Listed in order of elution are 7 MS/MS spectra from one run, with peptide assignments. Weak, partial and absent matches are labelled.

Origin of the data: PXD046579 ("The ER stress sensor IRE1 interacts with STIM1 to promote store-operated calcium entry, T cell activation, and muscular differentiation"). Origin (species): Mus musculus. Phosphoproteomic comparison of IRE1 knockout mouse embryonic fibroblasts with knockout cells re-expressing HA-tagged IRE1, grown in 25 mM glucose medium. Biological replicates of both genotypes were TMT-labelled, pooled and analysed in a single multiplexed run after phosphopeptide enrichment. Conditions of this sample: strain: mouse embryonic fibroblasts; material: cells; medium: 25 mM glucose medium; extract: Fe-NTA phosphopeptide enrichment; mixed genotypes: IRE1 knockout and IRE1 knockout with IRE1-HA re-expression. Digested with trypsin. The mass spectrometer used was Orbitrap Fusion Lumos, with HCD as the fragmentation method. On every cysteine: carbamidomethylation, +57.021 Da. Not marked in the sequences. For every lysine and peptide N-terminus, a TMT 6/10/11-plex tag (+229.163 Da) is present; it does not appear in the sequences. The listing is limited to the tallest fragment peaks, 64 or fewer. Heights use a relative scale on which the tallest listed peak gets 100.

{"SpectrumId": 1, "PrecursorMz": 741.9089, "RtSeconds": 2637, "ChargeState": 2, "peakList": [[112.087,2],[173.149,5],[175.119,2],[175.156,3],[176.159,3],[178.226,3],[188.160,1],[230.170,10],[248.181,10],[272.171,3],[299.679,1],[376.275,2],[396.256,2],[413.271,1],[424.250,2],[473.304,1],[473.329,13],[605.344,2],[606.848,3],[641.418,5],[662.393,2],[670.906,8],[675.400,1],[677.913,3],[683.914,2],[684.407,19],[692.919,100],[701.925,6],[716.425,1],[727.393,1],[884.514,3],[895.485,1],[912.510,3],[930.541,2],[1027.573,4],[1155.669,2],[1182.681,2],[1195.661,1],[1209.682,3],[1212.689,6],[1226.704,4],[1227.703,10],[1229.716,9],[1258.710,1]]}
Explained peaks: 376.28 is y1+, 473.33 is y2+, 641.42 is y4+, 473.30 is b2+, 912.51 is b7-H3PO4+, 692.92 is parent-H3PO4++, 112.09 is immonium R-NH3, 230.17 is cleaved tag
Assignment: SRSTT[Phospho]PAPK
How sure: about even, 45%
Alternatives: SRS[Phospho]TTPAPK, less likely, 20%; SRST[Phospho]TPAPK, less likely, 15%; S[Phospho]RSTTPAPK, less likely, 15%
From protein: Serine/arginine repetitive matrix protein 2 (Srrm2, Q8BTI8)
Measured neutral mass: 1481.803 Da

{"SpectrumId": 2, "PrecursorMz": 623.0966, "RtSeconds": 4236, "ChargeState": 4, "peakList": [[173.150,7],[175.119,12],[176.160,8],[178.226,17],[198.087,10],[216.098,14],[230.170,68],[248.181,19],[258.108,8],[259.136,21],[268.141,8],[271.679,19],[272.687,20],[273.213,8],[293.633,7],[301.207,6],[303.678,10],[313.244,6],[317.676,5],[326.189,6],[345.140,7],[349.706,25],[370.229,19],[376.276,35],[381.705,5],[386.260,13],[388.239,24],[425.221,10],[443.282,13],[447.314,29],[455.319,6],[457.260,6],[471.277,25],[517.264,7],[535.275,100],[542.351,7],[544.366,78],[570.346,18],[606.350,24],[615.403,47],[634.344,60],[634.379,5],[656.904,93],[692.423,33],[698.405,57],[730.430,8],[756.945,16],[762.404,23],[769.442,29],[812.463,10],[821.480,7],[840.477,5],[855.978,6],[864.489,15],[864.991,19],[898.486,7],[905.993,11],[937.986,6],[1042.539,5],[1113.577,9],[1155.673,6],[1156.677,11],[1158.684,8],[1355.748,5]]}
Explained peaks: 376.28 is y1+, 447.31 is y2+, 544.37 is y3+, 272.69 is y3++, 615.40 is y4+, 730.43 is y5+, 656.90 is y8++, 692.42 is y9++, 756.95 is y10++, 864.49 is y12++, 301.21 is b1+, 388.24 is b2+, 535.28 is b3+, 634.34 is b4+, 762.40 is b5+, 937.99 is b13++, 840.48 is y6-H2O+, 812.46 is y11-NH3++, 855.98 is y12-NH3++, 370.23 is b2-H2O+, 471.28 is b3-CH4SO+, 517.26 is b3-H2O+, 570.35 is b4-CH4SO+, 698.41 is b5-CH4SO+, 1042.54 is b8-CH4SO+, 1113.58 is b9-CH4SO+, 273.21 is a1+, 606.35 is a4+, 198.09 is internal QS-H2O, 216.10 is internal QS, 258.11 is internal QE, 345.14 is internal SQE, 455.32 is internal PK, 769.44 is internal PKQDA, 230.17 is cleaved tag, 864.99 is y12++ isotope
Assignment: ASM[Oxidation]VQSQEAPKQDAPAK
How sure: almost certain, 99%
Modifications: oxidation on M3
From protein: Ribosome-binding protein 1 (Rrbp1, Q99PL5)
Measured neutral mass: 2488.357 Da

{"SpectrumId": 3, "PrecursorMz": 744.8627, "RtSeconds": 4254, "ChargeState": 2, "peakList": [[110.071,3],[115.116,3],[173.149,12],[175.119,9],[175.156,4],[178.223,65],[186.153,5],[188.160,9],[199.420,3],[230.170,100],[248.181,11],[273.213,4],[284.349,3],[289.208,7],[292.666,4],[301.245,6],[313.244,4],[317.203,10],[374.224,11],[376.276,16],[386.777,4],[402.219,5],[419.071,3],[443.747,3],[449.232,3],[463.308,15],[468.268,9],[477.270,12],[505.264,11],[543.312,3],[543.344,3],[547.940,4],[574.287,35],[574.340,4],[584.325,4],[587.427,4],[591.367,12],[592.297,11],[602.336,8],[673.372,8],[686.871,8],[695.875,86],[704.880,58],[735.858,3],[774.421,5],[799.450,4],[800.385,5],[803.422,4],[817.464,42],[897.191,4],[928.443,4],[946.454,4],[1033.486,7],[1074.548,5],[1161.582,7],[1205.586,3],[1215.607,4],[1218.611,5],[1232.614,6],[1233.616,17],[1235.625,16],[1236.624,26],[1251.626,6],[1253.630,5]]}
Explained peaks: 376.28 is y1+, 463.31 is y2+, 591.37 is y3+, 817.46 is y5+, 317.20 is b1+, 374.22 is b2+, 505.26 is b3+, 574.34 is y3-NH3+, 799.45 is y5-H2O+, 443.75 is y6-H3PO4++, 1074.55 is y8-H3PO4+, 574.29 is b4-H3PO4+, 800.39 is b6-H3PO4+, 928.44 is b7-H3PO4+, 289.21 is a1+, 477.27 is a3+, 695.88 is parent-H3PO4++, 735.86 is parent-H2O++, 230.17 is cleaved tag
Assignment: SGMS[Phospho]PEQSK
How sure: almost certain, 99%
Modifications: phosphorylation on S4
From protein: Serine/arginine repetitive matrix protein 2 (Srrm2, Q8BTI8)
Measured neutral mass: 1487.711 Da

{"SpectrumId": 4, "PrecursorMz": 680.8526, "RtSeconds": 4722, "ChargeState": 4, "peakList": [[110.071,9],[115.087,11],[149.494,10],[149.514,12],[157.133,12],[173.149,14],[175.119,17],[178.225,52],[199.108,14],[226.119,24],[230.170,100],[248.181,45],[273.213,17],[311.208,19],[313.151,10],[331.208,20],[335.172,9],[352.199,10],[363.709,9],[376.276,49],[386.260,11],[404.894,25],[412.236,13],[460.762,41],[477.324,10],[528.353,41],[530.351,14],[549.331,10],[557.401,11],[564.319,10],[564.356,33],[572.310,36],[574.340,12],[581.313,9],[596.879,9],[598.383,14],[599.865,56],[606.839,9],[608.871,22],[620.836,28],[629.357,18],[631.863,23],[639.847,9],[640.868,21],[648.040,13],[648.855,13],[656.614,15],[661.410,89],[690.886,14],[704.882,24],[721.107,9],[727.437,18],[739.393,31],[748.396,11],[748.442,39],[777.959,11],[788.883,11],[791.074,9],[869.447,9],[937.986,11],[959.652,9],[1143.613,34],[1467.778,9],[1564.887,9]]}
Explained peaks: 376.28 is y1+, 477.32 is y2+, 564.36 is y3+, 661.41 is y4+, 331.21 is y4++, 748.44 is y5+, 564.32 is y9++, 629.36 is b3+, 363.71 is b4++, 412.24 is b5++, 460.76 is b6++, 1143.61 is b9-H3PO4+, 572.31 is b9-H3PO4++, 620.84 is b10-H3PO4++, 704.88 is b12-H3PO4++, 748.40 is b13-H3PO4++, 937.99 is b17-H3PO4++, 313.15 is internal PQS, 230.17 is cleaved tag
Assignment: NREPPPPGS[Phospho]PPASPGPQSPSTK
How sure: almost certain, 99%
Modifications: phosphorylation on S9
From protein: Ral guanine nucleotide dissociation stimulator-like 3 (Rgl3, Q3UYI5)
Measured neutral mass: 2719.381 Da

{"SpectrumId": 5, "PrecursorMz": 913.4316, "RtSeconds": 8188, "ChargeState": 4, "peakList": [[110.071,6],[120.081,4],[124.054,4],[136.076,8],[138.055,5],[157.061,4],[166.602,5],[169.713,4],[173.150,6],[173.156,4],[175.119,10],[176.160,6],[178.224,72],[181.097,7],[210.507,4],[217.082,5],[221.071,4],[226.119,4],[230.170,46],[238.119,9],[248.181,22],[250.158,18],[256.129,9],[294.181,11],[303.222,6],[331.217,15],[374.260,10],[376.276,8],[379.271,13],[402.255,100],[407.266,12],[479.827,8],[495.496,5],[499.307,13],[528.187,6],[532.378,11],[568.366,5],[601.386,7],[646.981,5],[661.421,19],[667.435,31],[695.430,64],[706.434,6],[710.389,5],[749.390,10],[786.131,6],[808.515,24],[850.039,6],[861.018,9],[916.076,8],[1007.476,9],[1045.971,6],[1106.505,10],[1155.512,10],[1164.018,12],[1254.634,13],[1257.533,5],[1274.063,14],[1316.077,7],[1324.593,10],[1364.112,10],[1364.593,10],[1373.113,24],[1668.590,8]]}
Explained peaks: 175.12 is y1+, 532.38 is y2+, 661.42 is y3+, 1254.63 is y8+, 749.39 is y10++, 1007.48 is y14++, 331.22 is b1+, 402.26 is b2+, 499.31 is b3+, 695.43 is b5+, 808.52 is b6+, 1106.51 is y16-H3PO4++, 1164.02 is y17-H3PO4++, 1274.06 is y19-H3PO4++, 1324.59 is y20-H3PO4++, 1373.11 is y21-H3PO4++, 303.22 is a1+, 374.26 is a2+, 667.44 is a5+, 217.08 is internal ES, 238.12 is internal PTG-H2O, 256.13 is internal PTG, 294.18 is internal PPV, 407.27 is internal PPVL, 136.08 is immonium Y, 230.17 is cleaved tag
Assignment: TAPPVLPTGYDS[Phospho]EEEEESRPMSYDEKR
How sure: highly likely, 95%
Modifications: phosphorylation on S12
From protein: Bromodomain-containing protein 2 (Brd2, Q7JJ13)
Measured neutral mass: 3649.697 Da

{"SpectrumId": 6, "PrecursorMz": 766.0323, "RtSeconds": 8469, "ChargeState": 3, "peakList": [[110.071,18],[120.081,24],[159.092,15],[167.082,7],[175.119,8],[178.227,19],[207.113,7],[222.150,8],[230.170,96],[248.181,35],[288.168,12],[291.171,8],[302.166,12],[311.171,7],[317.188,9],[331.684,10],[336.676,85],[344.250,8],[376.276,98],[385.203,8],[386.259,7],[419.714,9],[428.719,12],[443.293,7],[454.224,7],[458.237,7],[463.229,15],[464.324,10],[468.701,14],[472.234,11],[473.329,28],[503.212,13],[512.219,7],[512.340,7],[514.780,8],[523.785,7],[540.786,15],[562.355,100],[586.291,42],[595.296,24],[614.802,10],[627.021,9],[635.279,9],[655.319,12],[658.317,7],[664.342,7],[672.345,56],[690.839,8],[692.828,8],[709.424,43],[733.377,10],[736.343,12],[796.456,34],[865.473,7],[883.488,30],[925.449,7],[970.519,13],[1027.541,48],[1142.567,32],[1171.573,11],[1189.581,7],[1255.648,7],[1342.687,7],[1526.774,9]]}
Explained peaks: 376.28 is y1+, 562.36 is y2+, 709.42 is y3+, 796.46 is y4+, 883.49 is y5+, 970.52 is y6+, 1027.54 is y7+, 1142.57 is y8+, 1255.65 is y9+, 1342.69 is y10+, 1526.77 is y12+, 443.29 is b2+, 222.15 is b2++, 302.17 is b3++, 635.28 is b9++, 865.47 is y5-H2O+, 586.29 is b3-NH3+, 672.35 is b4-H3PO4+, 336.68 is b4-H3PO4++, 385.20 is b5-H3PO4++, 428.72 is b6-H3PO4++, 468.70 is b6-H2O++, 472.23 is b7-H3PO4++, 512.22 is b7-H2O++, 1171.57 is b9-H3PO4+, 614.80 is b10-H3PO4++, 658.32 is b11-H3PO4++, 733.38 is parent-H3PO4+++, 120.08 is immonium F, 159.09 is immonium W, 230.17 is cleaved tag
Assignment: RGCS[Phospho]PSSLDGSSSFWK
How sure: almost certain, 99%
Modifications: phosphorylation on S4
From protein: Protein TASOR 2 (Tasor2, Q5DTT3)
Measured neutral mass: 2295.075 Da

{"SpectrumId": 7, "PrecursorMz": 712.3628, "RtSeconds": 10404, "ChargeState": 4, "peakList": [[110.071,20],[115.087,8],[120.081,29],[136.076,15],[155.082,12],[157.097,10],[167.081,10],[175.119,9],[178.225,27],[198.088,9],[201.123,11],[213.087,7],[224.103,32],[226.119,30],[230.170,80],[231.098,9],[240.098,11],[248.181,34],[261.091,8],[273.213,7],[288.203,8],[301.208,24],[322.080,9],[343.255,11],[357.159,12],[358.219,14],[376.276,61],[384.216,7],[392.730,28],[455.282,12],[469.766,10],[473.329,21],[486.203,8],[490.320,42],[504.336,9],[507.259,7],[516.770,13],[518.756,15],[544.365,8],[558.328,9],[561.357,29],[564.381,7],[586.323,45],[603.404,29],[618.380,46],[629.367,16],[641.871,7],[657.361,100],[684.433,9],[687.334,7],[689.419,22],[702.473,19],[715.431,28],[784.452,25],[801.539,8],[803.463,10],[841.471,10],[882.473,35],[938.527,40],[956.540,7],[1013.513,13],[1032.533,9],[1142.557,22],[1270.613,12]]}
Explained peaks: 376.28 is y1+, 504.34 is y2+, 561.36 is y3+, 618.38 is y4+, 715.43 is y5+, 358.22 is y5++, 518.76 is y8++, 301.21 is b1+, 455.28 is b3+, 586.32 is b4+, 657.36 is b5+, 882.47 is b7+, 1013.51 is b8+, 1142.56 is b9+, 1270.61 is b10+, 784.45 is y6-H3PO4+, 392.73 is y6-H3PO4++, 841.47 is y7-H3PO4+, 938.53 is y8-H3PO4+, 469.77 is y8-H3PO4++, 273.21 is a1+, 558.33 is a4+, 629.37 is a5+, 155.08 is internal PG, 201.12 is internal SL, 226.12 is internal PQ, 261.09 is internal ME, 322.08 is internal PGS[Phospho], 357.16 is internal PQM, 486.20 is internal PQME, 230.17 is cleaved tag
Assignment: APGMAPQMEQQSLLVPGS[Phospho]PGGQK
How sure: almost certain, 99%
Modifications: phosphorylation on S18
From protein: Centrosomal protein of 170 kDa protein B (Cep170b, Q80U49)
Measured neutral mass: 2845.422 Da